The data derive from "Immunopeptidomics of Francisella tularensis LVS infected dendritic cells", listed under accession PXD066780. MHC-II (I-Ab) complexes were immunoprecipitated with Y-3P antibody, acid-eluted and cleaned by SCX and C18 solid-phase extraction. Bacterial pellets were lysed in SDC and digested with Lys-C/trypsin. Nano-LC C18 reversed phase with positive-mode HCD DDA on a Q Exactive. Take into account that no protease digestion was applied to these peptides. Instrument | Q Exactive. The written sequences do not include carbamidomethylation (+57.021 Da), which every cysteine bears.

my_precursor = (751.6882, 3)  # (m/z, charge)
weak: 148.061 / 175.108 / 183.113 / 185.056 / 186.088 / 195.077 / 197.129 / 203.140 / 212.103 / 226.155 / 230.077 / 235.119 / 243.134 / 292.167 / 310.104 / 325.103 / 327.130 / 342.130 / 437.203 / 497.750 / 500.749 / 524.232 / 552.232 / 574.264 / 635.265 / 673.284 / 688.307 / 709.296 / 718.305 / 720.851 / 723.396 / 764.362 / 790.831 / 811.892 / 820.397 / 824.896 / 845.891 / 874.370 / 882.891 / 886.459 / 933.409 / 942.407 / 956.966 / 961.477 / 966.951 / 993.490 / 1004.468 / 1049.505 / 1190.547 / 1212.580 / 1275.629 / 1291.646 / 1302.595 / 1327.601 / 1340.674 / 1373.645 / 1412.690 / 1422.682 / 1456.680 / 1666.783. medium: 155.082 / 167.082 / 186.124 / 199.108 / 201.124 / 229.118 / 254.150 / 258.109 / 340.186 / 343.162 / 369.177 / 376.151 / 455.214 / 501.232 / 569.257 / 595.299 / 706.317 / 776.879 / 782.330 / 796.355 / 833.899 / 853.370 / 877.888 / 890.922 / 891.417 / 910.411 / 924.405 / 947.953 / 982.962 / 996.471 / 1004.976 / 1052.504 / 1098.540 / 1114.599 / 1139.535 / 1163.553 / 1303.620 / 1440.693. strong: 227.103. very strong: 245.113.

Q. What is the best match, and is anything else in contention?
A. IDNPDYKGTWIHPEIDNPE
Chance of being right: 0.98
Competing matches: none

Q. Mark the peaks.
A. 148.061 y1 +E, 245.113 y2 +P, 229.118 b2 +ID, 343.162 b3 +N, 718.305 b6 +PDY, 1004.468 b9 +KGT, 1190.547 b10 +W, 1440.693 b12 +IH, 720.851 b12 2+, 1666.783 b14 +PE, 833.899 b14 2+, 947.953 b16 2+ +ID, 1004.976 b17 2+ +N, 227.103 y2-H2O, 342.130 y3-NH3, 569.257 y5-H2O, 1422.682 b12-H2O, 824.896 b14-H2O 2+, 201.124 a2, 1412.690 a12, 186.124 internal-KG, 212.103 internal-NP, 230.077 internal-DN, 235.119 internal-HP, 243.134 internal-EI, 292.167 internal-YK, 327.130 internal-DNP, 340.186 internal-PEI, 376.151 internal-PDY, 455.214 internal-PEID

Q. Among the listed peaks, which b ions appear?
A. b2, b3, b6, b9, b10, b12, b14, b16 and b17.

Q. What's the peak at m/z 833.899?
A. At m/z 833.899: b14 2+, corresponding to the first 14 residues (IDNPDYKGTWIHPE), charge 2+.

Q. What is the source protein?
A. Calreticulin (Calr, P14211, Mus musculus), residues 280 to 298.